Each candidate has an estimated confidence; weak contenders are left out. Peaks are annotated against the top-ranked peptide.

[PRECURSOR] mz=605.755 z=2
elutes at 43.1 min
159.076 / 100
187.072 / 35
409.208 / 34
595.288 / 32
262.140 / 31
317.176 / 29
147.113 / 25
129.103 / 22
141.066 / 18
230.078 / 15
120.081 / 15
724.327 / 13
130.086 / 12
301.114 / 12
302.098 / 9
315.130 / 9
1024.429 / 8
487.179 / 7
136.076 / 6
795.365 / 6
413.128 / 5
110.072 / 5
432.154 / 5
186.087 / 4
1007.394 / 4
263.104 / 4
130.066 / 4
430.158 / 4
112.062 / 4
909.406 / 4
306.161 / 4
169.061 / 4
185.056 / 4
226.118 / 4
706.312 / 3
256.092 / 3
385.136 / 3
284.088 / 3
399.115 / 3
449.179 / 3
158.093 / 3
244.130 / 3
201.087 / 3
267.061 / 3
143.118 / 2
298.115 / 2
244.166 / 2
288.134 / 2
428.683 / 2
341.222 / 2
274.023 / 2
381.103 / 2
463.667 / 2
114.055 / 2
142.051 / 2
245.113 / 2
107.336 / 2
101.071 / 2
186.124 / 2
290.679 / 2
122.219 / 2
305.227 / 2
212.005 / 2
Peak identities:
m/z 147.11: y1 +K
m/z 262.14: y2 +D
m/z 409.21: y3 +F
m/z 595.29: y4 +W
m/z 724.33: y5 +E
m/z 795.37: y6 +A
m/z 909.41: y7 +N
m/z 1024.43: y8 +D
m/z 187.07: b2 +DA
m/z 302.10: b3 +D
m/z 487.18: b5 +NA
m/z 129.10: y1-H2O
m/z 130.09: y1-NH3
m/z 244.13: y2-H2O
m/z 245.11: y2-NH3
m/z 706.31: y5-H2O
m/z 169.06: b2-H2O
m/z 284.09: b3-H2O
m/z 399.12: b4-NH3
m/z 159.08: a2
m/z 158.09: int. NA-CO
m/z 186.09: int. NA
m/z 201.09: int. AE
m/z 230.08: int. DN
m/z 263.10: int. FD
m/z 301.11: int. ADN
m/z 315.13: int. NAE
m/z 430.16: int. DNAE
m/z 449.18: int. WFD
m/z 120.08: imm. F
Top hit: DADNAEWFDK
Match confidence: 99%
Lower-ranked matches: -
Modifications: none
Intensity explained: 76%
Backbone bonds with an ion: 8 of 9
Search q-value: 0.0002

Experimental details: Enzyme used for proteolysis: trypsin. Acquired on Q Exactive.